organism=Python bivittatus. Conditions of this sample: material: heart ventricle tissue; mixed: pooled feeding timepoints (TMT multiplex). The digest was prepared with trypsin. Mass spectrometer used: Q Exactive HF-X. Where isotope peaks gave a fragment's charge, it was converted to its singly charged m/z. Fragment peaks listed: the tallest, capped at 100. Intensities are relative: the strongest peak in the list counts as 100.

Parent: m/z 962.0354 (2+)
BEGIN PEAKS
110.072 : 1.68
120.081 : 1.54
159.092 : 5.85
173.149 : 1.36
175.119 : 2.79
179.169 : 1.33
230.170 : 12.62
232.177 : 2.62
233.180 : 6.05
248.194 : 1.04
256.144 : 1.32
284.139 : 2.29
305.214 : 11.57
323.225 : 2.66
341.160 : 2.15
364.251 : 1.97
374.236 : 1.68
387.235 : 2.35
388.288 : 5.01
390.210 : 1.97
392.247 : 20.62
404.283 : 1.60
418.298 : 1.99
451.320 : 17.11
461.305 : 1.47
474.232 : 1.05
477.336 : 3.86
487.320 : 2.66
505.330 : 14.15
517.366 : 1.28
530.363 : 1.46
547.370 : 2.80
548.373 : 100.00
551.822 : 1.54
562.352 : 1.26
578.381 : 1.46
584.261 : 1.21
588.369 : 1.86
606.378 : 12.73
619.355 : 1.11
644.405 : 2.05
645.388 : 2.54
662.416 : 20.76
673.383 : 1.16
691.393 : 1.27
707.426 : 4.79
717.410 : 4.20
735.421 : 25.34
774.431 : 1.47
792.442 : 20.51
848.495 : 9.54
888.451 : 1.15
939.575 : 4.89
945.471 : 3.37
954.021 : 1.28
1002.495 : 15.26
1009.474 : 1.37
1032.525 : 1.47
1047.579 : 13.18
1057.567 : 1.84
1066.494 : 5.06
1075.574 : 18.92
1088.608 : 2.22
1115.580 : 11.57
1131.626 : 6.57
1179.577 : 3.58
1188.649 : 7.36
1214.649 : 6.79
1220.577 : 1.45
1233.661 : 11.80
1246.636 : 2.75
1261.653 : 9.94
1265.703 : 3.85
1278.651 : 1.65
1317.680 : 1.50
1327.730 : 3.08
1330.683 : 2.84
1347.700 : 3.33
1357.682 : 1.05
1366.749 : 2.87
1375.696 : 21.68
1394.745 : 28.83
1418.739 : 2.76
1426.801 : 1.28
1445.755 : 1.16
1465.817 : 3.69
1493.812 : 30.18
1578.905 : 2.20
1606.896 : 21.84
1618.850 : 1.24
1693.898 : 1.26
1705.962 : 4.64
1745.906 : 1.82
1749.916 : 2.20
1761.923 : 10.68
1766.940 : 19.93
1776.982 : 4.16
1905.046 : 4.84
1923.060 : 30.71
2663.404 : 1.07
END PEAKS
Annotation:
| m/z | ion |
|---|---|
| 451.320 | y_1 +K[TMTpro] |
| 548.373 | y_2 +P |
| 662.416 | y_3 +N |
| 848.495 | y_4 +W |
| 1131.626 | y_6 +PW |
| 1188.649 | y_7 +G |
| 1317.680 | y_8 +E |
| 1418.739 | y_9 +T |
| 392.247 | b_1 +[TMTpro]-S |
| 505.330 | b_2 +I |
| 606.378 | b_3 +T |
| 735.421 | b_4 +E |
| 792.442 | b_5 +G |
| 1075.574 | b_7 +PW |
| 1261.653 | b_8 +W |
| 1375.696 | b_9 +N |
| 530.363 | y_2-H2O |
| 644.405 | y_3-H2O |
| 645.388 | y_3-NH3 |
| 487.320 | b_2-H2O |
| 588.369 | b_3-H2O |
| 717.410 | b_4-H2O |
| 774.431 | b_5-H2O |
| 1057.567 | b_7-H2O |
| 1357.682 | b_9-H2O |
| 364.251 | a_1 |
| 477.336 | a_2 |
| 578.381 | a_3 |
| 707.426 | a_4 |
| 1047.579 | a_7 |
| 1233.661 | a_8 |
| 1347.700 | a_9 |
| 1923.060 | precursor |
| 256.144 | internal PW-CO |
| 284.139 | internal PW |
| 341.160 | internal GPW |
| 584.261 | internal PWWN |
| 159.092 | imm W |
| 305.214 | tag ion |
Match: [TMTpro]-SITEGPWWNPK[TMTpro], 0.99
Modifications: a TMTpro tag on the N-terminus and a TMTpro tag on K11 | Elemental formula: C78[13C]14H137N17[15N]4O23 | Theoretical neutral mass: 1922.0547 Da | Precursor mass error: +0.8 ppm | Intensity explained: 60% | Bonds covered: 9 of 10 | From protein: Phosphoinositide phospholipase C (PLCD1, A0A9F2WJJ2) | Position in protein: 629-639